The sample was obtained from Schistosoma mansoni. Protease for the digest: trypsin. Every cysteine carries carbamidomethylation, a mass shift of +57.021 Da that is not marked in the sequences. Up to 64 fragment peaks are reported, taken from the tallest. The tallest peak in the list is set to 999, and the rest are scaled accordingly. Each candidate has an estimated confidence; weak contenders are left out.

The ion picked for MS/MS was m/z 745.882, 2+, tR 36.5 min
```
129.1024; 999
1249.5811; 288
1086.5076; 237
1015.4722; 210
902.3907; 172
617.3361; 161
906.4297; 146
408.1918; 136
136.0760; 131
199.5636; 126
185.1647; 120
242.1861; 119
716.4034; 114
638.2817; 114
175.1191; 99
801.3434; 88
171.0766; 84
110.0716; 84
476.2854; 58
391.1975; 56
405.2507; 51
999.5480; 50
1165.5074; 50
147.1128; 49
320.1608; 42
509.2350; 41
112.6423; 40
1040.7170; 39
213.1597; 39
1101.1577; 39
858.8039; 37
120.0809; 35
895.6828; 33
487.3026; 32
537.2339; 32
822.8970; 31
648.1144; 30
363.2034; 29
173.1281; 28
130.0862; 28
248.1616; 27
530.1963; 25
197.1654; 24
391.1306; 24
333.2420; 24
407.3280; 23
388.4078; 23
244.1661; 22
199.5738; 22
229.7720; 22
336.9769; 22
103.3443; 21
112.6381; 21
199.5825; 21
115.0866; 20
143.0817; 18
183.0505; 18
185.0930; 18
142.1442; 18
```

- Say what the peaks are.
  - 129.1024: y1-H2O
- 1249.5811: y10
- 1086.5076: y9
- 1015.4722: y8
- 902.3907: y7
- 408.1918: y3
- 136.0760: Y immonium
- 242.1861: b2
- 638.2817: y5
- 801.3434: y6
- 476.2854: b4
- 405.2507: b3
- 147.1128: y1
- 537.2339: y4
- 363.2034: int. KYA
- 130.0862: y1-NH3
- 248.1616: y2
- 391.1306: int. TEC

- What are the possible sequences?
  LKYALTYTECTK
How sure: 99%
Other possibilities: none close

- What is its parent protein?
  40S ribosomal protein S4 (G4VS96), residues 53 to 64 (shared; other genes: 1).

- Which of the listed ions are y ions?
  y1, y2, y3, y4, y5, y6, y7, y8, y9 and y10.

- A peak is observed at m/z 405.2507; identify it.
  m/z: 405.2507 | Ion: b3 | Description: the first 3 residues (LKY), charge 1+